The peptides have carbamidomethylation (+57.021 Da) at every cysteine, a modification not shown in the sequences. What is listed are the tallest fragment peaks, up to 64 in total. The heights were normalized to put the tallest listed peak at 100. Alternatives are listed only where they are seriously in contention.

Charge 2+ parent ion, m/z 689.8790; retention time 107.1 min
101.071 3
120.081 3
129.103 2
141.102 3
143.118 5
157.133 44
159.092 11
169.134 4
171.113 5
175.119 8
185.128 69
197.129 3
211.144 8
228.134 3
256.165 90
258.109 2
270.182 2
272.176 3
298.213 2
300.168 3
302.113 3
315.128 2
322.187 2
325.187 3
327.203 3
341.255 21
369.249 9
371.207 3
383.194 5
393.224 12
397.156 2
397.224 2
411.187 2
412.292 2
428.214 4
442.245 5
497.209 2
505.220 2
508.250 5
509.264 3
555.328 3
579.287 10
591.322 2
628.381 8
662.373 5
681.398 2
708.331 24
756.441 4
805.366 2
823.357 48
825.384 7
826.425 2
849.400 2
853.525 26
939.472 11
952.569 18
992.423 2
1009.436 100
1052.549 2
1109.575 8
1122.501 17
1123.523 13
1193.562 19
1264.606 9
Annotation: 939.472 y8, 1109.575 y10, 175.119 y1, 171.113 b2, 143.118 a2, 662.373 y6, 327.203 b4, 270.182 b3, 1052.549 y9, 591.322 y5
Best match: GLVGINYATAMLR
Assignment confidence: strong
Could also be: none close
Formula: C61H103N17O17S
Calculated mass: 1377.7439 Da
Error: -0.3 ppm
Matched intensity: 7%
Bonds covered: 7 of 12
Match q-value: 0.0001
Likely co-fragmented peptide: IAAIWDEADAFR (2+, m/z 689.34): 185.128 b2, 256.165 b3, 322.187 y2, 369.249 b4, 393.224 y3, 508.250 y4, 555.328 b5, 579.287 y5, 708.331 y6, 823.357 y7, 1009.436 y8, 1193.562 y10

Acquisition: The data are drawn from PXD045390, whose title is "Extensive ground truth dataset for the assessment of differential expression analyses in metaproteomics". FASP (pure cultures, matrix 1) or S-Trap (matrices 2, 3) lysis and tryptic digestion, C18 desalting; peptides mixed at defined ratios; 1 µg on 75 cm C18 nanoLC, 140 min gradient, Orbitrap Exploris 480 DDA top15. Digestion: trypsin. Setup: Orbitrap Exploris 480, HCD.